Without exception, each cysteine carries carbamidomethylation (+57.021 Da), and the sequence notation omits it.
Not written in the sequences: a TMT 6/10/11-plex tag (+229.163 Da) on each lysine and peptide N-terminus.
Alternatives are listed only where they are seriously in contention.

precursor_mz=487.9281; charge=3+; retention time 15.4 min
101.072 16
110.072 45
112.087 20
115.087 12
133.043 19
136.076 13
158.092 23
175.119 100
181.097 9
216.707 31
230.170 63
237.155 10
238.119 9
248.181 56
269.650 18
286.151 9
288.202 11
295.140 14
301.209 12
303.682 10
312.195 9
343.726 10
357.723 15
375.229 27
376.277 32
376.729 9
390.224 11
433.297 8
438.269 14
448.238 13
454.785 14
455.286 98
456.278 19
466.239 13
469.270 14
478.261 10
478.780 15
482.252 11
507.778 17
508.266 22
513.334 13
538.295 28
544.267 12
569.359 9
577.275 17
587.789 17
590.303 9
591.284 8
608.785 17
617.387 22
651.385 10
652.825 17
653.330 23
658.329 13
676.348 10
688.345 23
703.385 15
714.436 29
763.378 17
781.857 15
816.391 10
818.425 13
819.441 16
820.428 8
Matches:
* SRPESVECIR (99%)
Modifications: only the fixed ones; Calculated mass: 1460.7609 Da; Species: Rattus norvegicus
Peaks accounted for: {"175.119": "y1", "288.202": "y2", "448.238": "y3", "577.275": "y4", "676.348": "y5", "763.378": "y6", "237.155": "b2 2+", "507.778": "b7 2+", "587.789": "b8 2+", "158.092": "y1-NH3", "658.329": "y5-H2O", "455.286": "b2-H2O", "456.278": "b2-NH3", "482.252": "precursor-NH3 3+", "112.087": "R-NH3 immonium", "133.043": "C(cam) immonium", "230.170": "tag ion"}

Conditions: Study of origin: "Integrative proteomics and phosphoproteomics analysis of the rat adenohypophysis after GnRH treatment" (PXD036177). The sample material stems from Rattus norvegicus. Recorded for this sample: material: adenohypophysis; multiplexed conditions: negative control and GnRH (gonadorelin) treated. Protease used: trypsin. Instrument: Q Exactive HF, HCD.